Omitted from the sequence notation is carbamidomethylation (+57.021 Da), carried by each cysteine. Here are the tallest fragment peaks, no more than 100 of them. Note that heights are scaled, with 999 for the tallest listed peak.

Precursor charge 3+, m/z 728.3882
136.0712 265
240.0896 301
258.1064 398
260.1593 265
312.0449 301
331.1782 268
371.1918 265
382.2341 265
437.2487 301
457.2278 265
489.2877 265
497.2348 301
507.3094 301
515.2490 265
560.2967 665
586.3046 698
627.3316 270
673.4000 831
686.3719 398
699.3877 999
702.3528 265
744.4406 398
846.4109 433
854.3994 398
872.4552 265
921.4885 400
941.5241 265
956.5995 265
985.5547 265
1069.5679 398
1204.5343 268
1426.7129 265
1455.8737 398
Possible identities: {"(+28.03)-EAIFALAQIEQELIAPENR": "90%"}
PTMs: dimethylation on the N-terminus
Elemental formula: C98H159N25O31
Calculated mass: 2182.1634 Da
Precursor mass error: -9.4 ppm
Cleavages seen: 9 of 18
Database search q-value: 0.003
Source protein: D-tagatose-1,6-bisphosphate aldolase subunit GatZ (gatZ, Q8X7H4)
Protein positions: 290-308
Precursor neutral mass: 2182.143 Da
Residues the ladder does not order: E1-I3, F4-A5, Q8-I9, Q11-L13, P16-R19
Peak annotations: 699.39: y6, 673.40: b6, 586.30: y5, 560.30: b5, 921.49: y16(2+), 744.44: b7, 1069.57: y9, 371.19: QIE internal, 515.25: y4, 985.55: b9

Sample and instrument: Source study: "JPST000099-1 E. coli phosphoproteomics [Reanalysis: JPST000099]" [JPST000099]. The sample analysed here came from Escherichia coli. Sample conditions: extract: phosphopeptide enrichment. Enzyme used for proteolysis: trypsin. For these measurements the instrument was TripleTOF 5600.